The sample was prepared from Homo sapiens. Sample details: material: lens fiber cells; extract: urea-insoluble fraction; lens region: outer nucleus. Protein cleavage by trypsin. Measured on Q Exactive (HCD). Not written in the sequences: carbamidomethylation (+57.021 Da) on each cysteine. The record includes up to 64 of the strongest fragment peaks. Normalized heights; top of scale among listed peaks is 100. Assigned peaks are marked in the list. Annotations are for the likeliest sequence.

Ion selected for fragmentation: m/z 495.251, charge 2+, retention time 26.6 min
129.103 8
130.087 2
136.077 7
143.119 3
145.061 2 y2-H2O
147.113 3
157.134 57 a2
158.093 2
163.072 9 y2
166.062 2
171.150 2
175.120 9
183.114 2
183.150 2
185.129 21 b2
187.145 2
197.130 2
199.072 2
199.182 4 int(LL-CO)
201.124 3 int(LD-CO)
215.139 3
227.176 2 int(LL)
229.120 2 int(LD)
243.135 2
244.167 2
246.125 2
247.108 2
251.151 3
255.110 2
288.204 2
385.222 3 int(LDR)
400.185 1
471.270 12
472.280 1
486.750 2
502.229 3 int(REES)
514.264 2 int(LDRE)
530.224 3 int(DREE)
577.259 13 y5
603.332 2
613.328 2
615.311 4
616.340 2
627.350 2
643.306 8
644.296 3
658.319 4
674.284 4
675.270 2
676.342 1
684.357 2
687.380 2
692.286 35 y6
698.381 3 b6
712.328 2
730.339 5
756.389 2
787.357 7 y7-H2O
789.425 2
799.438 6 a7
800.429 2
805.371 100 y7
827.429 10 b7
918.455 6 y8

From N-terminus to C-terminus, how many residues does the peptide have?
Residues: 9.

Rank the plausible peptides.
ALLDREESG, probability 0.99

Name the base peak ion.
At m/z 805.371: y7, corresponding to the last 7 residues (LDREESG), charge 1+.